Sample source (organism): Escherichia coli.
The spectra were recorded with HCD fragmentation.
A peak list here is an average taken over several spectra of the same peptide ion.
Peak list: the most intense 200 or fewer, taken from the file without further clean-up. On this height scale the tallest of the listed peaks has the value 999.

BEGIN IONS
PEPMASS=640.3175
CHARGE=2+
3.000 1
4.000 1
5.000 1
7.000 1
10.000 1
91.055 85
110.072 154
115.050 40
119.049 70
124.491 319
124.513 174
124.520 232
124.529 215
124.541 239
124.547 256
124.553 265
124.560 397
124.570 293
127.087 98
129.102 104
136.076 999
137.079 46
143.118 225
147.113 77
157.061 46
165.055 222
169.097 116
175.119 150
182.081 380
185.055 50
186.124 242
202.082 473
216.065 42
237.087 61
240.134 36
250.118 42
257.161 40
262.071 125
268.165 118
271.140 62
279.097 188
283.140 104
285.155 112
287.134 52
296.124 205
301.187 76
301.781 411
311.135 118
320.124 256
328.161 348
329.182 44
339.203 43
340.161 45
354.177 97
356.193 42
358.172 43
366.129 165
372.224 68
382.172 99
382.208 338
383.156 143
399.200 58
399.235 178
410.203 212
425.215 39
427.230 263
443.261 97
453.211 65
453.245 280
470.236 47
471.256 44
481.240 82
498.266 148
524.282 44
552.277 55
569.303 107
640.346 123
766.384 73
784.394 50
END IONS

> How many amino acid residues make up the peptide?
Residue count: 14.

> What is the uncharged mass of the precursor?
Neutral mass: 1278.620 Da; formula: (m/z − 1.00728) × 2.

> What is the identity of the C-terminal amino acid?
Y = tyrosine.

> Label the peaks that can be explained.
182.08 = y1 +Y; 296.12 = y2 +N; 383.16 = y3 +S; 115.05 = b2 +GG; 328.16 = b4 +VN; 427.23 = b5 +V; 498.27 = b6 +A; 569.30 = b7 +A; 784.39 = b10 +GTG; 279.10 = y2-NH3; 366.13 = y3-NH3; 311.14 = b4-NH3; 410.20 = b5-NH3; 481.24 = b6-NH3; 552.28 = b7-NH3; 766.38 = b10-H2O; 186.12 = a3; 399.24 = a5; 271.14 = int(GVN); 285.16 = int(NVA); 287.13 = int(AGTG); 329.18 = int(GTGI); 356.19 = int(NVAA); 136.08 = imm(Y); 137.08 = imm(Y) M+1

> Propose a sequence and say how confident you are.
GGVNVAAGTGISNY
Probability: 99%

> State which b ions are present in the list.
b2, b4, b5, b6, b7 and b10.

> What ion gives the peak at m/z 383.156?
m/z 383.156 represents y3, namely the last 3 residues (SNY), charge 1+.

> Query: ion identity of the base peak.
m/z 136.076, ion imm(Y), the immonium ion of tyrosine.

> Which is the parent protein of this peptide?
Pyruvate dehydrogenase E1 component (aceE, P0AFG8), residues 47 to 60.